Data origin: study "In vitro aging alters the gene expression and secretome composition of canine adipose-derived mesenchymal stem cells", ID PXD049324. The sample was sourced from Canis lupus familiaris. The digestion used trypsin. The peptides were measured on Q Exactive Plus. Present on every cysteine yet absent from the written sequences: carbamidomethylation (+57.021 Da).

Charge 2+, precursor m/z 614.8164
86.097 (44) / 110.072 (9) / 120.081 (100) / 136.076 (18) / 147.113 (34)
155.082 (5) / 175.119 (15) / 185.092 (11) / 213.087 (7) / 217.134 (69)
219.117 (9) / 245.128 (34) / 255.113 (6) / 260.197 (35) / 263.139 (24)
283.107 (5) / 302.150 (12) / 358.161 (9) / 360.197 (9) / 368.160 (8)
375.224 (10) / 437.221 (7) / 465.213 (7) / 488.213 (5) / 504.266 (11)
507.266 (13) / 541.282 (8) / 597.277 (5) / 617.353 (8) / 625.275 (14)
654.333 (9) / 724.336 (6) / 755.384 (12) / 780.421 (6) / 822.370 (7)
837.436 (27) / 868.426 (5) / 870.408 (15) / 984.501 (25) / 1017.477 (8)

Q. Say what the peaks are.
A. y1 +K = 147.11; y2 +L = 260.20; y3 +D = 375.22; y4 +E = 504.27; y5 +I = 617.35; y6 +Y = 780.42; y7 +G = 837.44; y8 +F = 984.50; y9 2+ +P = 541.28; b2 +FP = 245.13; a2 = 217.13; internal PFG = 302.15; internal IED = 358.16; internal FGY = 368.16; internal PFGY = 465.21; immonium L/I = 86.10; immonium F = 120.08; immonium Y = 136.08

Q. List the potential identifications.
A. FPFGYIEDLK
Certainty: very strong